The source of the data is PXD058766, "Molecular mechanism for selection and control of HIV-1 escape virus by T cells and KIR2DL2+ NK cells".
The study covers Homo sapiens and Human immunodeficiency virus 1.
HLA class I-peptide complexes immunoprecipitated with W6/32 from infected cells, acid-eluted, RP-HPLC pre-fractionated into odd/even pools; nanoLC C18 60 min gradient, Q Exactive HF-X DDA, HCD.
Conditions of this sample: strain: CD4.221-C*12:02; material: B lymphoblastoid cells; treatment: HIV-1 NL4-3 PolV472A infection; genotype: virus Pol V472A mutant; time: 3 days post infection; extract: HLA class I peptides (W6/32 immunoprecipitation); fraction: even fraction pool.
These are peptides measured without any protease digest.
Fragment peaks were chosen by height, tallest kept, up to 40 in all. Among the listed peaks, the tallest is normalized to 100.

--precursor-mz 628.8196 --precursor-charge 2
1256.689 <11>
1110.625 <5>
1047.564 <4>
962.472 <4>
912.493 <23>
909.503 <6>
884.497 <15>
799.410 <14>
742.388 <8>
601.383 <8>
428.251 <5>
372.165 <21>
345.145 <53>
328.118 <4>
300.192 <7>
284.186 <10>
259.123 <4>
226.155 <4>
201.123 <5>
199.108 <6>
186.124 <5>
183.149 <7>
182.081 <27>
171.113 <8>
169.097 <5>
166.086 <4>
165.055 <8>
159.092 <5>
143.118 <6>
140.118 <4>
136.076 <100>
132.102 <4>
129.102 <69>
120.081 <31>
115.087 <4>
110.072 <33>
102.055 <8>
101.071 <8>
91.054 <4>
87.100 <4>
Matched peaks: 101.071 = Imm-Q, 102.055 = Imm-E, 136.076 = Imm-Y, 143.118 = a2, 159.092 = Imm-W, 171.113 = b2, 182.081 = y1, 186.124 = internal GK, 345.145 = y2, 372.165 = internal WQG, 428.251 = b4, 742.388 = b6, 799.410 = b7, 884.497 = a8, 912.493 = b8
Plausible peptides:
1. IGKEWQGIYY (99%)
Monoisotopic mass: 1255.6237 Da | Mass error: +0.7 ppm | Explained intensity: 54% | Bonds covered: 6 of 9 | Observed mass: 1255.625 Da | Stretches of unproven order: I1-G2, K3-E4, W5-Q6